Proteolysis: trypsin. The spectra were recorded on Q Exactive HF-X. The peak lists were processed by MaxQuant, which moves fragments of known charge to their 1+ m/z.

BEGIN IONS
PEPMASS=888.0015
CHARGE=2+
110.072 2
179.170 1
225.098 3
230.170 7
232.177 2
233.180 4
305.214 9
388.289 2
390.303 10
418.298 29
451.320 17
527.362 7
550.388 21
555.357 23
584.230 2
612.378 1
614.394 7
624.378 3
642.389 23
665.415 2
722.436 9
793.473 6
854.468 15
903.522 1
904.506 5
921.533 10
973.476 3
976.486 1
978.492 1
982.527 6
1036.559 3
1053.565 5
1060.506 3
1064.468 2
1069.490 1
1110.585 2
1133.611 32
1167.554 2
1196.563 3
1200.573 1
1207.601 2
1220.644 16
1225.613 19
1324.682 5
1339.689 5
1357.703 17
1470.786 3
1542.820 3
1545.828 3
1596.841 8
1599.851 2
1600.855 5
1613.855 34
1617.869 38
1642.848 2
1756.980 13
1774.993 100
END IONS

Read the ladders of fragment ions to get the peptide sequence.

Precursor at m/z 888.0015 and 2+, hence neutral mass 1773.988 Da.

From the C-terminus, the y series, with water plus one proton (19.018) as its origin:
y1 451.320: +432.302 = K(+304.21)
y2 550.388: +99.068 = V
y3 665.415: +115.027 = D
y4 722.436: +57.021 = G
y5 793.473: +71.037 = A
y6 921.533: +128.060 = Q
y7 1036.559: +115.026 = D
y8 1133.611: +97.052 = P
y9 1220.644: +87.033 = S
y10 1357.703: +137.059 = H
From: last y ion; to: whole peptide (MH+); difference: 417.29 = L/I with the terminal +304.21

b series (read from the N-terminus; start 1.007, a proton):
b1 418.298: +417.291 = L/I with the terminal +304.21
b2 555.357: +137.059 = H
b3 642.389: +87.032 = S
b5 854.468: +212.079 = a mass that would fit D + P
b6 982.527: +128.059 = Q
b7 1053.565: +71.038 = A
b8 1110.585: +57.020 = G
b9 1225.613: +115.028 = D
b10 1324.682: +99.069 = V
The gap from the last b ion to the whole peptide (MH+, less water) is 432.30, which corresponds to K(+304.21)

Spectrum assigned to (tmtpro)-LHSPDQAGDVK(tmtpro) (calc. 1773.987 Da). The masses do not tell L from I, so that choice is not read from the ladders.

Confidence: near certain
Peak identities:
- precursor, 1774.993
- y8, 1133.611
- b1, 418.298
- b3, 642.389
- b2, 555.357
- y2, 550.388
- b9, 1225.613
- y1, 451.320
- y10, 1357.703
- y9, 1220.644
- b5, 854.468
- y6, 921.533
- a1, 390.303
- y4, 722.436
- cleaved tag, 305.214
- a3, 614.394
- a2, 527.362
- y5, 793.473
- b6, 982.527
- y6-NH3, 904.506
- b10, 1324.682
- b7, 1053.565
- y10-H2O, 1339.689
- y7, 1036.559
- b3-H2O, 624.378
- internal HS, 225.098
- y3, 665.415
- b9-H2O, 1207.601
- b8, 1110.585
- Imm-H, 110.072
- internal PDQAGD, 584.230
- y6-H2O, 903.522